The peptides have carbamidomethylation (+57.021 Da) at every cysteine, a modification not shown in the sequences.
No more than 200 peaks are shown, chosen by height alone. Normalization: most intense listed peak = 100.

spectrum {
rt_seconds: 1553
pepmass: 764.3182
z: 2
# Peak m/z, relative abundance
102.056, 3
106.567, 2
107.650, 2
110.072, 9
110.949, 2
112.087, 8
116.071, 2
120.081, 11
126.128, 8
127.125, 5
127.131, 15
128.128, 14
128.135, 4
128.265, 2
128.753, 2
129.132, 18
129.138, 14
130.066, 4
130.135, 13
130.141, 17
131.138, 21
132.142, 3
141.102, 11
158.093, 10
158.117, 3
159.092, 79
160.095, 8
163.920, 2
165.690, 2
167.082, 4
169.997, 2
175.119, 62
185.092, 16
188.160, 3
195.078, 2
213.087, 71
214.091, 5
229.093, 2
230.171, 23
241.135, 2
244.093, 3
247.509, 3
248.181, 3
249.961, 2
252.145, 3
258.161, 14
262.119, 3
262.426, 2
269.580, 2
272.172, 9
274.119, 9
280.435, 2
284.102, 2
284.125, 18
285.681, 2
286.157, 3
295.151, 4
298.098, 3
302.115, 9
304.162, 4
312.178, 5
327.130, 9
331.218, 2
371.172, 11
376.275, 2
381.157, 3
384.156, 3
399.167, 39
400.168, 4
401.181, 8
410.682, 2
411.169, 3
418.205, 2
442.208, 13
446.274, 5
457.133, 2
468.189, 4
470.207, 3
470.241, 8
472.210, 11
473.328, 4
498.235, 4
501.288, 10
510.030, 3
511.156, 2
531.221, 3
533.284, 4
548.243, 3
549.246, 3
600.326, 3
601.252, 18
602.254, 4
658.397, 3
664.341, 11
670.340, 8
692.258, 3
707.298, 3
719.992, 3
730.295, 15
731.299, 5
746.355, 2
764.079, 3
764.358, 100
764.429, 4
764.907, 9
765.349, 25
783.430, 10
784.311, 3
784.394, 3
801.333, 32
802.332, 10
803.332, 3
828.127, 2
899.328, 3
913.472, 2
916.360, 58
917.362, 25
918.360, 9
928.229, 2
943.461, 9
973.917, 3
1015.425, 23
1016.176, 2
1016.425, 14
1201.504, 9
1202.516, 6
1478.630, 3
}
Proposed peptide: [Carbamyl]-APDWVDAEECHR [99%]
Error: +0.7 ppm; Bonds covered: 10 of 11; Protein: Hepatocyte growth factor-regulated tyrosine kinase substrate (HGS, O14964); Location: 157-168; Species: Homo sapiens; Observed mass: 1526.622 Da; Stretches of unproven order: P2-D3
Peak annotations:
159.092 → Imm-W
175.119 → y1
916.360 → y7
399.167 → internal PDW
801.333 → y6
917.362 → y7+i
1015.425 → y8
601.252 → y4
730.295 → y5
1016.425 → y8+i
472.210 → y3
802.332 → y6+i
158.093 → y1-NH3
110.072 → Imm-H
918.360 → y7+2i
327.130 → b3
1201.504 → y9
160.095 → Imm-W+i
112.087 → Imm-R-NH3
401.181 → internal DWV
1202.516 → y9+i
312.178 → y2
731.299 → y5+i
400.168 → internal PDW+i
602.254 → y4+i
498.235 → internal PDWV
295.151 → y2-NH3
803.332 → y6+2i
899.328 → y7-NH3
707.298 → y11^2
102.056 → Imm-E
784.311 → y6-NH3

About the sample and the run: Organism(s): Homo sapiens. Human lung cancer cell line U1810 was transfected with a miR-372-3p mimic (AAGUGC seed motif) or a control siRNA, in biological triplicate. Proteome changes were measured by TMT-10plex labelling with HiRIEF fractionation to find targets of AAGUGC-microRNAs. Conditions of this sample: strain: U1810; material: lung cancer cell line cells; time: 32 h after transfection; method: TMT-10plex, HiRIEF, Q Exactive. Proteins were proteolysed with trypsin. Fragmentation = HCD.